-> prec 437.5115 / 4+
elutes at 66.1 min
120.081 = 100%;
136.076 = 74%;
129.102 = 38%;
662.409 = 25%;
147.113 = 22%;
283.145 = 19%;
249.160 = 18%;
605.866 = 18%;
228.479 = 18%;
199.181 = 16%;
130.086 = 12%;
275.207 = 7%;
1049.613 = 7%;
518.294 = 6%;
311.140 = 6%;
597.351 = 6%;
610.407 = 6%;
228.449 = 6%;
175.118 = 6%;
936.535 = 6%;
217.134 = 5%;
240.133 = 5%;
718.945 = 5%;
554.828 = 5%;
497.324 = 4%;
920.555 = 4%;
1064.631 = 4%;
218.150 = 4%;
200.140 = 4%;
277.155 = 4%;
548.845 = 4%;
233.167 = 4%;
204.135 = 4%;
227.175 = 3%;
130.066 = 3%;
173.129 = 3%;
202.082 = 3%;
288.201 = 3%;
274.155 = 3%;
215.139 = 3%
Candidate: FYLLNIRLPVNEKK [0.99]
Modified residues: none
Chemical formula: C83H135N21O20
Calculated monoisotopic mass: 1746.0192 Da
Error: -1.3 ppm
Share of listed intensity explained: 78%
From protein: Protein wntless homolog (WLS, Q5T9L3)
Taxon: Homo sapiens
Interpreted peaks: 147.113 is y1, 275.207 is y2, 518.294 is y4, 548.845 is y9++, 605.866 is y10++, 662.409 is y11++, 718.945 is y12++, 311.140 is b2, 129.102 is y1-H2O, 130.086 is y1-NH3, 597.351 is y10-NH3++, 283.145 is a2, 199.181 is internal LL-CO, 227.175 is internal LL, 249.160 is internal YL-CO, 277.155 is internal YL, 120.081 is imm F, 136.076 is imm Y

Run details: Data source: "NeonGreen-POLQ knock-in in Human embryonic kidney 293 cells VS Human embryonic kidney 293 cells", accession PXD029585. Organism: Homo sapiens. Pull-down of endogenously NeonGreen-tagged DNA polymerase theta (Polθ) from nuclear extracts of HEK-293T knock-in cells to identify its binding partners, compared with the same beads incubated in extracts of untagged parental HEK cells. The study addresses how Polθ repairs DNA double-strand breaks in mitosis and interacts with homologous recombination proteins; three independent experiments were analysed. Sample details: strain: HEK-293T; material: nuclear extract; extract: mNeonGreen-Trap immunoprecipitation. The enzyme used for digestion was trypsin. Recorded with HCD fragmentation (instrument: Orbitrap Exploris 480).